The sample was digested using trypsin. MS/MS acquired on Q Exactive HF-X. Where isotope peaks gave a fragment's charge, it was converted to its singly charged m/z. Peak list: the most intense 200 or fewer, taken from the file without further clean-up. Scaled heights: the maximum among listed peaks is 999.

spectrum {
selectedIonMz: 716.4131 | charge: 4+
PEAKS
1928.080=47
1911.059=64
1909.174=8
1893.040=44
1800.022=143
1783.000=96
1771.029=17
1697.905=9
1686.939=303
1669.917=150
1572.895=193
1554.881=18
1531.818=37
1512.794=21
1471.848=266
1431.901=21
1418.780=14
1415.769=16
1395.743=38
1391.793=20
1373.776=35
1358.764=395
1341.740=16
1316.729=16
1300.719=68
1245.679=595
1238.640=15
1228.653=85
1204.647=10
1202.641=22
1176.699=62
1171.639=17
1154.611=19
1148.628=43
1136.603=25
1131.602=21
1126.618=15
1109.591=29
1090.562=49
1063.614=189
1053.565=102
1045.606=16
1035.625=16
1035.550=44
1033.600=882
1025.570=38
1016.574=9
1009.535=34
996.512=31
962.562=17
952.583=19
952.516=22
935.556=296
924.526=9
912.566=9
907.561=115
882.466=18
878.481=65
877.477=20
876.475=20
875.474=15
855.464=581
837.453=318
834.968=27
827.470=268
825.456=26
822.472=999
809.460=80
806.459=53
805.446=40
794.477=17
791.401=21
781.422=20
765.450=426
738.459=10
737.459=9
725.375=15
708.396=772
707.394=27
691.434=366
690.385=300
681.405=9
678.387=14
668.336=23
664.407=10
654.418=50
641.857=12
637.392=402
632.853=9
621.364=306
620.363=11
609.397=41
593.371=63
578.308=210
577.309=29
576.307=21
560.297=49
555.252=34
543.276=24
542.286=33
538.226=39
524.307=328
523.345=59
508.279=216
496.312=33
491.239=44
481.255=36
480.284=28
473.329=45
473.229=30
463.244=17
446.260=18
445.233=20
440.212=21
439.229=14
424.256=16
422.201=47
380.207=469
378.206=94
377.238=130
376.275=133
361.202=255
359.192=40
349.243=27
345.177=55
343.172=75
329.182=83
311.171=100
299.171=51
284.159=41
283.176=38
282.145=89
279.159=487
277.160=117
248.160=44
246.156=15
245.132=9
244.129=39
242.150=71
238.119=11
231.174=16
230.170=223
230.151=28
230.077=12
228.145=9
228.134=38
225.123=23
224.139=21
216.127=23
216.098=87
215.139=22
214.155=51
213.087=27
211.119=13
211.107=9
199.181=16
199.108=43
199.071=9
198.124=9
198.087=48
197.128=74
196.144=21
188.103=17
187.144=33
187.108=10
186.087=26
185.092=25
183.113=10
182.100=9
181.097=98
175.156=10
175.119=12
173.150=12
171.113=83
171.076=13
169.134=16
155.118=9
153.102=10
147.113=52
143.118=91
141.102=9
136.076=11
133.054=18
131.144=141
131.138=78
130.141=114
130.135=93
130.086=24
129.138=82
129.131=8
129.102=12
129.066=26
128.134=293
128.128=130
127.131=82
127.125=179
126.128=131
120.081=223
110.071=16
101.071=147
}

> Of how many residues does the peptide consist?
Its length is 21 residues.

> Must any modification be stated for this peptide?
Yes, as follows: a TMT 6/10/11-plex tag on the N-terminus and a TMT 6/10/11-plex tag on K21.

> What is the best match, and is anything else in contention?
(+229.16)-FFLQGIQLNTILPDARDPAFK(+229.16) 0.99

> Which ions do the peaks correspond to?
| m/z | ion |
|---|---|
| 101.071 | imm(Q) |
| 120.081 | imm(F) |
| 126.128 | tag reporter |
| 127.125 | tag reporter |
| 127.131 | tag reporter |
| 128.128 | tag reporter |
| 128.134 | tag reporter |
| 129.131 | tag reporter |
| 129.138 | tag reporter |
| 130.135 | tag reporter |
| 130.141 | tag reporter |
| 131.138 | tag reporter |
| 131.144 | tag reporter |
| 143.118 | internal GI-CO |
| 171.113 | internal GI |
| 185.092 | internal PD-CO |
| 186.087 | internal QG |
| 187.144 | internal TI-CO |
| 188.103 | internal NT-CO |
| 197.128 | internal TI-H2O |
| 198.087 | internal NT-H2O |
| 213.087 | internal PD |
| 214.155 | internal LQ-CO |
| 215.139 | internal TI |
| 216.098 | internal NT |
| 228.134 | internal LN |
| 228.145 | internal AR |
| 230.170 | tag ion |
| 231.174 | tag ion isotope |
| 242.150 | internal LQ |
| 299.171 | internal LQG |
| 311.171 | internal LNT-H2O |
| 329.182 | internal LNT |
| 343.172 | internal DAR |
| 349.243 | a1 |
| 376.275 | y1 |
| 377.238 | b1 |
| 496.312 | a2 |
| 523.345 | y2 |
| 524.307 | b2 |
| 555.252 | internal PDARD |
| 609.397 | a3 |
| 637.392 | b3 |
| 691.434 | y4 |
| 737.459 | a4 |
| 765.450 | b4 |
| 794.477 | a5 |
| 805.446 | b5-NH3 |
| 806.459 | y5 |
| 822.472 | b5 |
| 834.968 | y13-H2O²⁺ |
| 907.561 | a6 |
| 935.556 | b6 |
| 962.562 | y6 |
| 1016.574 | y7-NH3 |
| 1033.600 | y7 |
| 1035.625 | a7 |
| 1045.606 | b7-H2O |
| 1063.614 | b7 |
| 1126.618 | b18-NH3²⁺ |
| 1131.602 | y8-NH3 |
| 1148.628 | y8 |
| 1176.699 | b8 |
| 1228.653 | y9-NH3 |
| 1245.679 | y9 |
| 1341.740 | y10-NH3 |
| 1358.764 | y10 |
| 1373.776 | b10-H2O |
| 1391.793 | b10 |
| 1471.848 | y11 |
| 1554.881 | y12-H2O |
| 1572.895 | y12 |
| 1669.917 | y13-NH3 |
| 1686.939 | y13 |
| 1783.000 | y14-NH3 |
| 1800.022 | y14 |
| 1911.059 | y15-NH3 |
| 1928.080 | y15 |

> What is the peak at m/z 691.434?
m/z 691.434: y4, the last 4 residues (PAFK), charge 1+.

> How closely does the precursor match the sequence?
The m/z calculates to 716.4125, so the error is +0.8 ppm.

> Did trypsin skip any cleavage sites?
Cleavage was missed after R16, for a total of 1.